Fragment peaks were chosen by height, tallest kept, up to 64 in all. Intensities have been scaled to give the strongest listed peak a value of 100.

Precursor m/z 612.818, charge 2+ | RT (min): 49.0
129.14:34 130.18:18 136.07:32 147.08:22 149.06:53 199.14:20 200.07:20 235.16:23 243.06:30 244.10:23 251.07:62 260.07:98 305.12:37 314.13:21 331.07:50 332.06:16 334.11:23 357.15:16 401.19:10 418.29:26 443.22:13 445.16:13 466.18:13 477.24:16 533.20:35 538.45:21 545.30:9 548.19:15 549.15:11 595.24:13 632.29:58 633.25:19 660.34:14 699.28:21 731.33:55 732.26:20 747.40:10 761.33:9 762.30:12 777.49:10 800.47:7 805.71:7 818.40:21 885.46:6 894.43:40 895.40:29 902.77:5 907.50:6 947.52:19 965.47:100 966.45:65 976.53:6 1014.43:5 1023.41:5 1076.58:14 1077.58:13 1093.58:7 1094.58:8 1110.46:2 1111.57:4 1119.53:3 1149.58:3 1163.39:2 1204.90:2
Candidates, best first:
1. MQAYVVDITGK (99%)
Chemical formula: C54H89N13O17S
Calculated mass: 1223.6220 Da
Measured neutral mass: 1223.621 Da
Peak identities:
* 965.47 = y9
* 260.07 = b2
* 966.45 = y9 13C
* 632.29 = y6
* 731.33 = y7
* 331.07 = b3
* 894.43 = y8
* 305.12 = y3
* 533.20 = y5
* 129.14 = y1-H2O
* 136.07 = immonium Y
* 243.06 = b2-NH3
* 895.40 = y8 13C
* 418.29 = y4
* 147.08 = y1
* 314.13 = b3-NH3
* 732.26 = y7 13C
* 633.25 = y6 13C
* 947.52 = y9-H2O
* 357.15 = y7-H2O^2
* 477.24 = b4-NH3
* 1076.58 = y10-NH3
* 466.18 = a4
* 401.19 = y4-NH3
* 1093.58 = y10

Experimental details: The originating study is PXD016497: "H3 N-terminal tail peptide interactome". Biological source: Xenopus laevis. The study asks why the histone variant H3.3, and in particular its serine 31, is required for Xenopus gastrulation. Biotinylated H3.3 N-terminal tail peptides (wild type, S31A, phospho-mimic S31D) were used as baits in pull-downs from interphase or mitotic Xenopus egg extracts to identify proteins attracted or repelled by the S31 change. The proteins underwent trypsin digestion. Instrument = Orbitrap Fusion; fragmentation = HCD. Fragments were measured at unit resolution, so match them within 0.5 m/z.